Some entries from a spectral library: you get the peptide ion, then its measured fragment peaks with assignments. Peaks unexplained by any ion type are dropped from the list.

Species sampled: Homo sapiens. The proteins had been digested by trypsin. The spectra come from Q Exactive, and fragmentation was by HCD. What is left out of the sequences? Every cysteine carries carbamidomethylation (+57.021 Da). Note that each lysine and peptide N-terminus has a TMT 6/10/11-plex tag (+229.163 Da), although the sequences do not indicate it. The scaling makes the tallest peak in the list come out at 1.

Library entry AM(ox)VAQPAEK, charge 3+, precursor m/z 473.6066
141.102|0.17 [int. PA-CO],169.097|0.14 [int. PA],
230.170|0.82 [intact tag],301.207|0.36 [b1+],
337.207|0.12 [y4++],376.276|1.00 [y1+],
384.244|0.27 [b2-CH4SO+],448.243|0.93 [b2+],
483.313|0.26 [b3-CH4SO+],487.308|0.18 [y2-H2O+],
505.318|0.62 [y2+],519.317|0.28 [a3+],
547.311|0.89 [b3+],554.349|0.31 [b4-CH4SO+],
558.345|0.09 [y3-H2O+],576.355|0.57 [y3+],
590.353|0.05 [a4+],618.348|0.40 [b4+],
673.408|0.74 [y4+],682.408|0.15 [b5-CH4SO+],
718.411|0.05 [a5+],746.406|0.15 [b5+],
784.442|0.09 [y5-NH3+]
How sure: firm, 99%